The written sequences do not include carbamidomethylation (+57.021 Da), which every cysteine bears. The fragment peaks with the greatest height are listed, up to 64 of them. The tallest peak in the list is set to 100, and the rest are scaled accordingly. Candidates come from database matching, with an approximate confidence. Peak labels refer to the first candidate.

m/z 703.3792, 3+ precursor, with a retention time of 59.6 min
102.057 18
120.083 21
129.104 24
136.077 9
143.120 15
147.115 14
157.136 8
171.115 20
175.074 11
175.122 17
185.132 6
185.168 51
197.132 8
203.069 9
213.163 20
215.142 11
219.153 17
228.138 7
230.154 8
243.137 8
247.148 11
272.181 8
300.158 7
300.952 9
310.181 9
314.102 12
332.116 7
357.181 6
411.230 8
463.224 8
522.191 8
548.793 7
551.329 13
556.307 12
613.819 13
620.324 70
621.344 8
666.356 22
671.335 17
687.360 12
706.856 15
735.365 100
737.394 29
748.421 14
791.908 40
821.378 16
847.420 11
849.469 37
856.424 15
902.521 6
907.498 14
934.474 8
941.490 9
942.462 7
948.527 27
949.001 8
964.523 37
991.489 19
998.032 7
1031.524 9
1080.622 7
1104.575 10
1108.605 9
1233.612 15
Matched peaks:
y1 147.12
y2 310.18
y5 551.33
y6 666.36
y7 737.39
y9 907.50
y10 964.52
b2 247.15
b4 463.22
b10 1031.52
y1-H2O 129.10
b9-H2O 942.46
a2 219.15
internal IGG 228.14
internal LAN[+0.9840] 300.16
internal GLAN[+0.9840] 357.18
internal PLAE 411.23
Imm-E 102.06
Imm-F 120.08
Imm-Y 136.08
Leading candidate: VFDTPLAESAIGGLAN[+0.9840]GLAYK (confident)
Mods: deamidation on N16
Elemental formula: C96H150N22O31
Cleavages seen: 10 of 20
Organism: Brochothrix thermosphacta
Neutral mass: 2107.116 Da
Order not shown by the fragments: V1-F2, D3-T4, P5-A10, G13-L14, G17-A19

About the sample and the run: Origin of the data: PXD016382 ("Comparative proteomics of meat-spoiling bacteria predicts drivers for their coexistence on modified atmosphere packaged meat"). Experimental condition: material: bacterial cells; medium: meat simulation medium; time: exponential growth phase. The sample was digested using trypsin. For these measurements the instrument was Q Exactive HF-X and fragmentation was done by HCD.